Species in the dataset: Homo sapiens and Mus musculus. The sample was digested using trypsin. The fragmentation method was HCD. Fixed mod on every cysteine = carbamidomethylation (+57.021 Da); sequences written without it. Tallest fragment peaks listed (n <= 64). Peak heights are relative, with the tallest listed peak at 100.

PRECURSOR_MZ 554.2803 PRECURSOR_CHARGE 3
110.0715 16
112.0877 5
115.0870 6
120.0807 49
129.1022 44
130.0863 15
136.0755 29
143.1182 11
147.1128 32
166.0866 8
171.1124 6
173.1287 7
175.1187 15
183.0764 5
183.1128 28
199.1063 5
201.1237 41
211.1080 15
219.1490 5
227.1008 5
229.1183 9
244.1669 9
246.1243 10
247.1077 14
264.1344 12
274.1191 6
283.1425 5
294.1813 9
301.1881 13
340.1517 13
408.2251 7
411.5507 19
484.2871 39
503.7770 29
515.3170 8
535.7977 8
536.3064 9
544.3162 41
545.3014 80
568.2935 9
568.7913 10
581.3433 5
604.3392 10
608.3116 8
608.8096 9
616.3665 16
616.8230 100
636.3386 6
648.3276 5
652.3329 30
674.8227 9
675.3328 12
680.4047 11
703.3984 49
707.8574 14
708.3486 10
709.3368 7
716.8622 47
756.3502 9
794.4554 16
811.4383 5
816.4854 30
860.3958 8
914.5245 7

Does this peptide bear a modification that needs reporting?
Modifications to report: none.

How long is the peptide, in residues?
The peptide is 14 residues long.

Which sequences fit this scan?
EVEAPEVRDQGYLR
Est. probability: 0.99
Runners-up: none

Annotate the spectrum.
112.0877 → imm R-NH3
136.0755 → imm Y
175.1187 → y1
201.1237 → a2
211.1080 → b2-H2O
229.1183 → b2
340.1517 → b3-H2O
503.7770 → y8²⁺
568.2935 → y9²⁺
568.7913 → y9²⁺ isotope
608.3116 → y10-NH3²⁺
608.8096 → y10-NH3²⁺ isotope
616.8230 → y10²⁺
636.3386 → y5
652.3329 → y11²⁺
707.8574 → y12-H2O²⁺
708.3486 → y12-NH3²⁺
716.8622 → y12²⁺

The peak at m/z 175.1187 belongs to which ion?
The identity of the m/z 175.1187 peak is y1: the last residue (R), charge 1+.

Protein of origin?
Trafficking protein particle complex subunit 14 (Trappc14, Q3UTZ3, Mus musculus), residues 178 to 191.